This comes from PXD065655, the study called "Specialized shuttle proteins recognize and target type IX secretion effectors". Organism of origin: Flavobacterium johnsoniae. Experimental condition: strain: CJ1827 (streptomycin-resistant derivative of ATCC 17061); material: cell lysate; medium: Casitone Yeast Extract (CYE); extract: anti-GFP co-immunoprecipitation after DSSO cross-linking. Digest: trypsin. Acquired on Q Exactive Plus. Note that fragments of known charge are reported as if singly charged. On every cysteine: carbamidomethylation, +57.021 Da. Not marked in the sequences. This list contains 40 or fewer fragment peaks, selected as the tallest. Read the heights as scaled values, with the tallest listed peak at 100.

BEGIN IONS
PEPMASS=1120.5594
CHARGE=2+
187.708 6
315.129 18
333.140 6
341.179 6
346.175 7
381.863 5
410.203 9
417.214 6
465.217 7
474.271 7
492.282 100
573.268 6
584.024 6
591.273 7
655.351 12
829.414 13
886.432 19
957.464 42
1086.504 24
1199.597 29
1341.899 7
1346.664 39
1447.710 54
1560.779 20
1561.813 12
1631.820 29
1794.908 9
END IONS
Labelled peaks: 492.28 is y(4), 655.35 is y(5), 829.41 is y(7), 886.43 is y(8), 957.46 is y(9), 1086.50 is y(10), 1199.60 is y(11), 1346.66 is y(12), 1447.71 is y(13), 1560.78 is y(14), 1631.82 is y(15), 1794.91 is y(16), 333.14 is b(4), 474.27 is y(4)-H2O, 315.13 is b(4)-H2O, 591.27 is b(6)-H2O, 346.18 is internal-PTF
Peptide call: SSASIYALTFLEAGSSYPTFK (0.99)
Theoretical neutral mass: 2239.1049 Da
Bond coverage: 13 of 20
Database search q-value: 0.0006
From protein: Beta-barrel assembly machine subunit BamA (SAMN05444388_101222, A0A1M5G2H4)
Position in protein: 835-855
Precursor neutral mass: 2239.104 Da